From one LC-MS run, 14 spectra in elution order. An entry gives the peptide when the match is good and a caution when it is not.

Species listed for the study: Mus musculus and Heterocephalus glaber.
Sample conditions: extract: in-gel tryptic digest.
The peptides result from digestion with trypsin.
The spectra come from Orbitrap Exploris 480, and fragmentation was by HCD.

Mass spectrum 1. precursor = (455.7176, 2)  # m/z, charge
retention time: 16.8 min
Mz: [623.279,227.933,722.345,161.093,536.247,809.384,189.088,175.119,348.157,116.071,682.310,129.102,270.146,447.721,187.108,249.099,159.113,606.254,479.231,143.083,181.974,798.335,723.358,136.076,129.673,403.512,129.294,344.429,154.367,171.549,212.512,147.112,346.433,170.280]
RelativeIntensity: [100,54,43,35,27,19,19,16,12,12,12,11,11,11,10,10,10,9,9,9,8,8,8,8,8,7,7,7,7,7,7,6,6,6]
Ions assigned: y1 +K 147.112 | y3 +NW(+31.99) 479.231 | y4 +G 536.247 | y5 +S 623.279 | y6 +V 722.345 | y7 +S 809.384 | b2 +TS 189.088 | y1-H2O 129.102 | y2-NH3 348.157 | y5-NH3 606.254 | b3-H2O 270.146 | a2 161.093 | SV-CO internal 159.113 | SV internal 187.108
Rank 1: TSVSGNW(+31.99)K
Confidence in the match: very likely
Modified residues: dioxidation on W7; Residues the ladder does not order: N6-W7

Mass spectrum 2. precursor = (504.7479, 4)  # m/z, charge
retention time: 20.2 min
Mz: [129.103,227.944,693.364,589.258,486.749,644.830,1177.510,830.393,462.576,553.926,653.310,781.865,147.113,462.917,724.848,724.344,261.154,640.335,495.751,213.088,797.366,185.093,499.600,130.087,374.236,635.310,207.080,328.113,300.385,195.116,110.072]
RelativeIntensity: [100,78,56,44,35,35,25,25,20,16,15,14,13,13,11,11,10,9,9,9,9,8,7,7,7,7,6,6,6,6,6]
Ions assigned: y1 +K 147.113 | y9 1177.510 | y9++ 589.258 | y10++ +K 653.310 | y12++ +AA 724.344 | y13++ +D 781.865 | y14++ +P 830.393 | y14+++ 553.926 | b6 640.335 | y1-H2O 129.103 | y1-NH3 130.087 | b7-H2O 693.364 | DPD internal 328.113 | y12++ isotope 724.848
Rank 1: IKDPDAAKPEDW(+31.99)DERAK
Confidence in the match: long shot

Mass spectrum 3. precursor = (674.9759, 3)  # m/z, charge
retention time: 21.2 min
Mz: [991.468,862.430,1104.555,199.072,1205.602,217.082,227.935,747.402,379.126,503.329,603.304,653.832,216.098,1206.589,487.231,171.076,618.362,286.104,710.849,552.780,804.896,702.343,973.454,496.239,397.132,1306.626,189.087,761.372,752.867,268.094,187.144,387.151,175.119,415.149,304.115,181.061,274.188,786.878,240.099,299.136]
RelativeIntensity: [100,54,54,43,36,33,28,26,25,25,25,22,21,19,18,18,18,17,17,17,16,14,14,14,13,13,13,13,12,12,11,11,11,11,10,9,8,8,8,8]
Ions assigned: y1 +R 175.119 | y2 +V 274.188 | y4 +TK 503.329 | y5 +D 618.362 | y6 +E 747.402 | y7 +D 862.430 | y8 +E 991.468 | y8++ 496.239 | y9 +I 1104.555 | y9++ 552.780 | y10 +T 1205.602 | y10++ 603.304 | y11++ +T 653.832 | y12++ +N 710.849 | y13++ +T 761.372 | y14++ +S 804.896 | b2 +ES 217.082 | b3 +S(-18.01) 286.104 | b4 +E 415.149 | y8-H2O 973.454 | y8-H2O++ 487.231 | y12-NH3++ 702.343 | y13-NH3++ 752.867 | b2-H2O 199.072 | b3-H2O 268.094 | b4-H2O 397.132 | a2 189.087 | a4 387.151 | TN internal 216.098
Rank 1: ESS(-18.01)ESTNTTIEDEDTKVR
Confidence in the match: long shot
Other possibilities: ES(-18.01)SESTNTTIEDEDTKVR (long shot); ESSE(-18.01)STNTTIEDEDTKVR (long shot); E(-18.01)SSESTNTTIEDEDTKVR (long shot)
The peaks do not settle the modification site.

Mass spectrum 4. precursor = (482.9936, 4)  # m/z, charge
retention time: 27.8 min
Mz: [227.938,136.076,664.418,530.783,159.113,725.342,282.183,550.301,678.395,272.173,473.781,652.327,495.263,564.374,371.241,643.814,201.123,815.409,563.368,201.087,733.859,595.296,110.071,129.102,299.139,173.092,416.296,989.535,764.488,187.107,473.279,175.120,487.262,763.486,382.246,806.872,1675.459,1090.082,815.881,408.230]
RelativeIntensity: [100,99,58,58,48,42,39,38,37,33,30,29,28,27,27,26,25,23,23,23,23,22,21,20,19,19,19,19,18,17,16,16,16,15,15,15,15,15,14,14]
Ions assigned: nothing assigned
Rank 1: not identified

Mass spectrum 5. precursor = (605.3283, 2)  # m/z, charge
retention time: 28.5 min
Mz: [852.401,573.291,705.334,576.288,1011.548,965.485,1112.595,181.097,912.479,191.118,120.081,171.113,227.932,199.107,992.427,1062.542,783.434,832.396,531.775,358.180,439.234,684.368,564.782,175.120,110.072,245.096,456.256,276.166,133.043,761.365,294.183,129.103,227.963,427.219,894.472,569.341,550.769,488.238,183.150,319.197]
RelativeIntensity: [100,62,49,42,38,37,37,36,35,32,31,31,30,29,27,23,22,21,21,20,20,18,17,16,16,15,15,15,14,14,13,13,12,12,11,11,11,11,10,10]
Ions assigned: y3 +TAK 319.197 | y4 +H 456.256 | y5 +L 569.341 | y6 +D 684.368 | y7 +V 783.434 | y8 +E 912.479 | y9 +V 1011.548 | y10 +T 1112.595 | b2 +PT 199.107 | b4 +VE 427.219 | y1-H2O 129.103 | y4-NH3 439.234 | y5-H2O++ 276.166 | y8-H2O 894.472 | b2-H2O 181.097 | a2 171.113 | H immonium 110.072
Rank 1: PTVEVDLHTAK
Confidence in the match: near certain
Modified residues: none; Residues the ladder does not order: T9-K11

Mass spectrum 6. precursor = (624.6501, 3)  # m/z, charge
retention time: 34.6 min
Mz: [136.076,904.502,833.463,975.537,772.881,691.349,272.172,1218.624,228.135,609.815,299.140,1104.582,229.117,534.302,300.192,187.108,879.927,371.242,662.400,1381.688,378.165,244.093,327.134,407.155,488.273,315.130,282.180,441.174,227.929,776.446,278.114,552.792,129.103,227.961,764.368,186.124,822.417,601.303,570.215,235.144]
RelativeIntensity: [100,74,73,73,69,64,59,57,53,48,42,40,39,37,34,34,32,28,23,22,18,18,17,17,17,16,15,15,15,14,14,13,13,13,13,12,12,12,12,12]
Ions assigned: y2 +PR 272.172 | y3 +V 371.242 | y3++ 186.124 | y4 +Y 534.302 | y5 +K 662.400 | y6 +N 776.446 | y7 +G 833.463 | y8 +A 904.502 | y9 +A 975.537 | y9++ 488.273 | y10 +E 1104.582 | y10++ 552.792 | y11 +N 1218.624 | y11++ 609.815 | y12 +Y 1381.688 | y12++ 691.349 | y13++ +Y 772.881 | y14++ +V 822.417 | y15++ +N(+0.98) 879.927 | b2 +IN(+0.98) 229.117 | y11-NH3++ 601.303 | y13-NH3++ 764.368 | a3 300.192 | NE internal 244.093 | YN internal 278.114 | YY-CO internal 299.140 | NEA internal 315.130 | YY internal 327.134 | N(+0.98)VY internal 378.165 | YNE internal 407.155 | Y immonium 136.076
Rank 1: IN(+0.98)VYYNEAAGNKYVPR
Confidence in the match: near certain
Modified residues: deamidation on N2; Residues the ladder does not order: P15-R16

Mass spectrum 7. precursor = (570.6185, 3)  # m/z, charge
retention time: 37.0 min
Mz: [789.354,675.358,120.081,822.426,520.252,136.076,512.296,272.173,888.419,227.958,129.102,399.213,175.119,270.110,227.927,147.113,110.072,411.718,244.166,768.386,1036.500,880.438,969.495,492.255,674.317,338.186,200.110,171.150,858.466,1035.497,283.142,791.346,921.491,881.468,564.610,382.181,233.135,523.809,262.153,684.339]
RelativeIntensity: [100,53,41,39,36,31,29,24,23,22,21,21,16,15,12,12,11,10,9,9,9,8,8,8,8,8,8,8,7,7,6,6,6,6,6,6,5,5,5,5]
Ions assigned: y1 +R 175.119 | y2 +S 262.153 | y3 +H 399.213 | y3++ 200.110 | y4 +L 512.296 | y5 +Y 675.358 | y5++ 338.186 | y6 +F 822.426 | y6++ 411.718 | y7 +V 921.491 | b4 520.252 | b6 +PG 674.317 | b7 +D 789.354 | b8 +V 888.419 | b9 +F 1035.497 | y3-NH3 382.181 | a4 492.255 | parent-H2O+++ 564.610 | PGD internal 270.110 | H immonium 110.072 | F immonium 120.081 | Y immonium 136.076 | b9 isotope 1036.500
Rank 1: REAYPGDVFYLHSR
Confidence in the match: near certain
Modified residues: none; Residues the ladder does not order: R1-Y4, P5-G6

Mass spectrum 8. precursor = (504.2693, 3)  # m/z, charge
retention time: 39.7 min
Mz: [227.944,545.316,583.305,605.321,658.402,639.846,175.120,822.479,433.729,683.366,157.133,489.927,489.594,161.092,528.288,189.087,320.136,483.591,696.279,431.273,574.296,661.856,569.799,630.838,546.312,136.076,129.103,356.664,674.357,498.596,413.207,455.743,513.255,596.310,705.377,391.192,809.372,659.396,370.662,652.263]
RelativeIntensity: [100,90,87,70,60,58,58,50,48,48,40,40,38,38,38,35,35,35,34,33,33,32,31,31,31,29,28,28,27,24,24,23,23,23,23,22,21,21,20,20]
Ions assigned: y1 +R 175.120 | y3 +QK 431.273 | y4 +N 545.316 | y5 +I 658.402 | y8++ +D(+37.95)TI 513.255 | y9++ +I 569.799 | y10++ +A 605.321 | y11++ +I 661.856 | y12++ +S 705.377 | b2 +TS 189.087 | y4-NH3 528.288 | y10-H2O++ 596.310 | a2 161.092 | parent-NH3+++ 498.596
Rank 1: TSIAIDTIINQKR + a calcium ion in place of two protons (+37.947 Da) (site open)
Confidence in the match: very likely

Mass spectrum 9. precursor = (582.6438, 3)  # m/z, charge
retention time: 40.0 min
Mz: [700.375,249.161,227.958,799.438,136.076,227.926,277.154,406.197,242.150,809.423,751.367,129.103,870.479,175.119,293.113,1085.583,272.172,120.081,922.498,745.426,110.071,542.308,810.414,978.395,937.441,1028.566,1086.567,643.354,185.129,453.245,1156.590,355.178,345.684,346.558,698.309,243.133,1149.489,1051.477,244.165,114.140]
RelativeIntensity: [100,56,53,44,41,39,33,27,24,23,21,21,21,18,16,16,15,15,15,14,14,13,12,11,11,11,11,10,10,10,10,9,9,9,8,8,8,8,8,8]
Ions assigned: y1 +R 175.119 | y5 542.308 | y6 +T 643.354 | y7 +G 700.375 | y8 +V 799.438 | y9 +A 870.479 | y11 +GT 1028.566 | y12 +G 1085.583 | y13 +A 1156.590 | b2 +IY 277.154 | b3 +E 406.197 | y3-NH3 355.178 | a2 249.161 | LA internal 185.129 | EL internal 243.133 | YE internal 293.113 | Y immonium 136.076
Rank 1: IYELAAGGTAVGTGLNT(-18.01)R
Confidence in the match: very likely
Modified residues: dehydration on T17; Residues the ladder does not order: I1-Y2, L4-A5, G8-T9, G14-T17

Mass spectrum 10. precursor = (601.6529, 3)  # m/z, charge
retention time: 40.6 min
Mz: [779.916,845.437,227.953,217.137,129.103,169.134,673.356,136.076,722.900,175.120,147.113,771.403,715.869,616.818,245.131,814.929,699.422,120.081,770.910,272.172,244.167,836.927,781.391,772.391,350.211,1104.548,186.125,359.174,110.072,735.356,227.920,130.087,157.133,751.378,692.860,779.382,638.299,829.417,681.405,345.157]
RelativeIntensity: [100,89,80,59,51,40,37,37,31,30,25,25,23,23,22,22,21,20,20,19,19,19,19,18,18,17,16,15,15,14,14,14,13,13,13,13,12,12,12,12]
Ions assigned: y1 +K 147.113 | y6 699.422 | y6++ 350.211 | y11++ 616.818 | y12++ +I 673.356 | y13++ +V 722.900 | y14++ +N 779.916 | y15++ +M 845.437 | b2 +IM 245.131 | b3 +N 359.174 | b10 1104.548 | b14++ 772.391 | y1-H2O 129.103 | y1-NH3 130.087 | y6-H2O 681.405 | y14-H2O++ 770.910 | y14-NH3++ 771.403 | y15-NH3++ 836.927 | a2 217.137
Rank 1: IMNVIGEPIDERGPIK and a sodium ion in place of a proton (+21.982 Da), position not fixed by the fragments
Confidence in the match: very likely

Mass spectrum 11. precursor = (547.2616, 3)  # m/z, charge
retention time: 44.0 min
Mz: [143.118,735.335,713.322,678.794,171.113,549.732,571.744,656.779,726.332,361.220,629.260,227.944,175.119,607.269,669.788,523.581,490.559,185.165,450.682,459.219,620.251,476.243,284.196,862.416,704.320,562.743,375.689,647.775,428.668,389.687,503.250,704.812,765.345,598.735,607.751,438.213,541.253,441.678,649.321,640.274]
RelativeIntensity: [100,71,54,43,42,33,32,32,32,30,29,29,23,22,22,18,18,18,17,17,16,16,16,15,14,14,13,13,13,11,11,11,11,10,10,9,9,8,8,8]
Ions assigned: y1 +R 175.119 | y3 +SV 361.220 | y4 +D 476.243 | y8 862.416 | y11++ +D(+37.95)LE 629.260 | y12++ +V 678.794 | y13++ +L 735.335 | y13+++ 490.559 | y14+++ +V 523.581 | b2 +AV 171.113 | b3 +L 284.196 | b6 +VD(+37.95)L 649.321 | y4-NH3 459.219 | y11-H2O++ 620.251 | y12-H2O++ 669.788 | y13-H2O++ 726.332 | a2 143.118 | parent-H2O+++ 541.253
Rank 1: AVLVDLEPGTMDSVR + a calcium ion in place of two protons (+37.947 Da) (site open)
Confidence in the match: very likely

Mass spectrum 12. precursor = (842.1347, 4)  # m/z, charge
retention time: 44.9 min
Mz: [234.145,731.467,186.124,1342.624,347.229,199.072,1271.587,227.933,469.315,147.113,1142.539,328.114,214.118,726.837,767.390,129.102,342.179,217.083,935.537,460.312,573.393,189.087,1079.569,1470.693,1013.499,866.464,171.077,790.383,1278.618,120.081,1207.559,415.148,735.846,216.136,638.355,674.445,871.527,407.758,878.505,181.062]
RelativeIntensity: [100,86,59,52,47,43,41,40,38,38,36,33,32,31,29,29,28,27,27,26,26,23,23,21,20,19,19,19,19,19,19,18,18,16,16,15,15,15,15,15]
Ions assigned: y1 +K 147.113 | y2 +S 234.145 | y3 +I 347.229 | y4 +L 460.312 | y5 +L 573.393 | y6 +T 674.445 | y7 +G 731.467 | y8 +M(+15.99) 878.505 | y9 +G 935.537 | y11 +GS 1079.569 | b2 +ES 217.083 | y1-H2O 129.102 | y2-H2O 216.136 | y9-CH4SO 871.527 | y17-H2O++ 767.390 | b2-H2O 199.072 | b3-H2O 328.114 | b4-H2O 415.148 | a2 189.087 | F immonium 120.081
Rank 1: ESESC(+57.02)DC(+57.02)LQGFQLTHSLGGGTGSGM(+15.99)GTLLISK + a sodium ion in place of a proton (+21.982 Da) (site open)
Confidence in the match: toss-up

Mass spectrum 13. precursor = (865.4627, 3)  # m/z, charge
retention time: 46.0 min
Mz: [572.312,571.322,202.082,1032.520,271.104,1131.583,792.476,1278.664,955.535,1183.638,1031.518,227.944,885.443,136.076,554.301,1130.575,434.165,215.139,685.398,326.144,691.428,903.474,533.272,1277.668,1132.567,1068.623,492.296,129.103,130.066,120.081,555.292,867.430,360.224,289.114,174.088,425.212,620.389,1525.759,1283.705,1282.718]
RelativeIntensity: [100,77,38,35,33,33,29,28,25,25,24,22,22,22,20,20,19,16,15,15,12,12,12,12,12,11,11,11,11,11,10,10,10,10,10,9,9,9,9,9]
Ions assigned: y4 492.296 | y5 +K 620.389 | y6 +A 691.428 | y7 +T 792.476 | y8 +Y 955.535 | y9 +L 1068.623 | y10 +D 1183.638 | y11 +V 1282.718 | b8 885.443 | b14 1525.759 | y16-NH3++ 903.474 | b8-H2O 867.430 | b10-H2O++ 533.272 | a2 215.139 | F immonium 120.081 | Y immonium 136.076
Rank 1: EILDSRGNPTVEVDLYTAKGLFR isolated at M+1
Confidence in the match: very likely
Modified residues: none; Residues the ladder does not order: E1-N8, P9-E12, G20-R23

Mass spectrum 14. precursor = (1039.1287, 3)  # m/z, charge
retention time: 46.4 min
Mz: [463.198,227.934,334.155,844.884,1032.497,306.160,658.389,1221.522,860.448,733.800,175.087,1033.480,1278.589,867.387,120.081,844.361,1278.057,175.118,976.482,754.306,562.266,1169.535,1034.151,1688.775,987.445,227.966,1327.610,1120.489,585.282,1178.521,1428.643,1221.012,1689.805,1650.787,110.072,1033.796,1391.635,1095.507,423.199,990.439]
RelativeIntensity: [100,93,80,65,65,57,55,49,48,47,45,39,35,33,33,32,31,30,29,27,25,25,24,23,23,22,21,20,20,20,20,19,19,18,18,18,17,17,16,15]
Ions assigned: nothing assigned
Rank 1: unidentified